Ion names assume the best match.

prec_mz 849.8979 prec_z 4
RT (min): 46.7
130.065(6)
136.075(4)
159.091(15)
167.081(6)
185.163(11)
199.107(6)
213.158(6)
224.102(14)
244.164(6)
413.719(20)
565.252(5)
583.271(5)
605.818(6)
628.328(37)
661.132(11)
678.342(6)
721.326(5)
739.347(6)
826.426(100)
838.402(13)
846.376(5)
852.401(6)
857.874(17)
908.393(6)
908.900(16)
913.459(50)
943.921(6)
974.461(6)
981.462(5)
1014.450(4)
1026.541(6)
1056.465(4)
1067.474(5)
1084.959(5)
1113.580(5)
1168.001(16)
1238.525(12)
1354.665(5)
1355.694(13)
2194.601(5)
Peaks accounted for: 159.091 W immonium, 185.163 internal LV-CO, 199.107 internal PT, 213.158 internal LV, 244.164 y2, 413.719 y8 2+, 583.271 internal PTPSEA, 605.818 y12 2+, 628.328 y6, 826.426 y8, 913.459 y9, 981.462 y28 3+, 1026.541 y10, 1056.465 b20-H2O 2+, 1084.959 b21-H2O 2+, 1113.580 y11, 1238.525 b12-H2O
Top hit: PGGQDGGLVWEC(+57.02)SAGHTFSWGPSLSPTPSEAPK
Est. probability: 90%
Modified residues: carbamidomethylation on C12
Formula: C150H218N40O49S
Precursor mass error: +3.2 ppm
Matched intensity: 62%
Bonds covered: 8 of 32
Taxon: Homo sapiens
Measured neutral mass: 3395.562 Da
Residues the ladder does not order: P1-D5, G6-G21, P26-T27, P28-A31, P32-K33

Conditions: Sampled organism(s): Homo sapiens. Fragmentation used: HCD.